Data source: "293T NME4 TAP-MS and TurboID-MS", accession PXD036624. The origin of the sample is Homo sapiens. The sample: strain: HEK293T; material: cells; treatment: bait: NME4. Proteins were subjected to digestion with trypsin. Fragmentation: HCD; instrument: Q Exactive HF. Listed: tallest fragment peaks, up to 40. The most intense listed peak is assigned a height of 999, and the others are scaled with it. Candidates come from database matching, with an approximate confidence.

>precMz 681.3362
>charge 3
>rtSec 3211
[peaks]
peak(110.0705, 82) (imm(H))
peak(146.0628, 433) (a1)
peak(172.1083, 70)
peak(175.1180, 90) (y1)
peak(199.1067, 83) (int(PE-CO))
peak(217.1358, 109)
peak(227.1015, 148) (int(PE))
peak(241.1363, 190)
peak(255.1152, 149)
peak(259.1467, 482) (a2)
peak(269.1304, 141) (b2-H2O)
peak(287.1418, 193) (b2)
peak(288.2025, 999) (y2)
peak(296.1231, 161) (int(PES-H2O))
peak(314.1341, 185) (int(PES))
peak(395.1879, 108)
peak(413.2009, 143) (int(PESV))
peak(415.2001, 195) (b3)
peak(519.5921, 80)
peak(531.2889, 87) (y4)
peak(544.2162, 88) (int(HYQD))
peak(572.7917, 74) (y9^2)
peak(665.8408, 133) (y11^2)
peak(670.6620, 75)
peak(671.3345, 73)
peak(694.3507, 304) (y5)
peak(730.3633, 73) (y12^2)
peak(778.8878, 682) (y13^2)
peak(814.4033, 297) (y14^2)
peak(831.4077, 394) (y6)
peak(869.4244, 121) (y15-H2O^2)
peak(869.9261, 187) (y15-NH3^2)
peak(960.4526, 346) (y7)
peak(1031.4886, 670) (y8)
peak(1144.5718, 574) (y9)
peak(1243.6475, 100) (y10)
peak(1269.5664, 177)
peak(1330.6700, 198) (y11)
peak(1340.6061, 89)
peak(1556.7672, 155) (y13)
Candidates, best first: {"(+26)-M(ox)LQAPESVLAEHYQDLR": 0.80}
Precursor neutral mass: 2040.987 Da